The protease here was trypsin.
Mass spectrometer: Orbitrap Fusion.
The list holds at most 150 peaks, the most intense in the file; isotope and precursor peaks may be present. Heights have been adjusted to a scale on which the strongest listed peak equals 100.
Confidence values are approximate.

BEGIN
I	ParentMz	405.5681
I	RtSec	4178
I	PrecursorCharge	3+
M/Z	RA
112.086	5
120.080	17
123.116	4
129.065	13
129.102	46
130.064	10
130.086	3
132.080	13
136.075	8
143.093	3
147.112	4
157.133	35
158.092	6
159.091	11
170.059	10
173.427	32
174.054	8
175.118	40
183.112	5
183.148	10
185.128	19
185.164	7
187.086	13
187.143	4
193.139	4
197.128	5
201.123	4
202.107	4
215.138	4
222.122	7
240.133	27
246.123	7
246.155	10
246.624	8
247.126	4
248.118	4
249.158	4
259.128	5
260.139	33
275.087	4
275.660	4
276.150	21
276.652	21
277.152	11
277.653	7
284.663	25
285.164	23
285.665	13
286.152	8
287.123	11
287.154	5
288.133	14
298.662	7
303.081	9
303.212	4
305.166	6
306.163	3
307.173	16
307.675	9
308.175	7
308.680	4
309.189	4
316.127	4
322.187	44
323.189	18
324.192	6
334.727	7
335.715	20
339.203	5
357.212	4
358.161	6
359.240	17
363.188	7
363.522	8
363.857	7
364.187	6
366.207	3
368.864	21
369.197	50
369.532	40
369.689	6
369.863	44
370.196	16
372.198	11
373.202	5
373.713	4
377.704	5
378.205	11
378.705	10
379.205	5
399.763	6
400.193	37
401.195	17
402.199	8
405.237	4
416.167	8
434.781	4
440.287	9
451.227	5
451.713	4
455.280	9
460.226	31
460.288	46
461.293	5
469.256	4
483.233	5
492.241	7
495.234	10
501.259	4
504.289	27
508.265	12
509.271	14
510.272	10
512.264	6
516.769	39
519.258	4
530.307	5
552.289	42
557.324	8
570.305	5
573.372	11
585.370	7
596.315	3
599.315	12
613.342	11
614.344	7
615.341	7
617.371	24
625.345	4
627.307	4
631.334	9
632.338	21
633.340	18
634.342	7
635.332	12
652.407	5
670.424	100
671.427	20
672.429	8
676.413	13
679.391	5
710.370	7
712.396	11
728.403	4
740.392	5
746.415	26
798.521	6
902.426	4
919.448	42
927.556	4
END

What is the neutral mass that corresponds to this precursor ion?
It comes to 1213.682 Da, via (m/z − 1.00728) × 3.

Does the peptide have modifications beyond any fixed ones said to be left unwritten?
No, there is none to report.

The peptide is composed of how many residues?
It has 10 residues.

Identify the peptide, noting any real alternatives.
TWEKPITLAR
Est. probability: 0.99
Other contenders: -

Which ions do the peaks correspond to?
112.086 = imm. R-NH3, 158.092 = y1-NH3, 159.091 = imm. W, 175.118 = y1, 246.155 = y2, 260.139 = a2, 288.133 = b2, 335.715 = y6(2+), 359.240 = y3, 369.197 = b6-H2O(2+), 369.689 = b6-NH3(2+), 378.205 = b6(2+), 378.705 = b6(2+) 13C, 379.205 = b6(2+) 13C2, 399.763 = y7(2+), 440.287 = int. KPIT, 455.280 = y8-H2O(2+), 460.288 = y4, 461.293 = y4 13C, 557.324 = y9(2+), 573.372 = y5, 652.407 = y6-H2O, 670.424 = y6, 671.427 = y6 13C, 672.429 = y6 13C2, 798.521 = y7, 927.556 = y8

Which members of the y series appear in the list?
y1, y2, y3, y4, y5, y6, y7, y8 and y9.

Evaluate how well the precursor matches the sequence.
Theory gives m/z 405.5679; the error is then +0.5 ppm.

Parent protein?
Isocitrate dehydrogenase [NADP] (CLOSTASPAR_03398, C0D2A9, [Clostridium] asparagiforme), residues 123 to 132.

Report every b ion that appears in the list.
b2 and b6.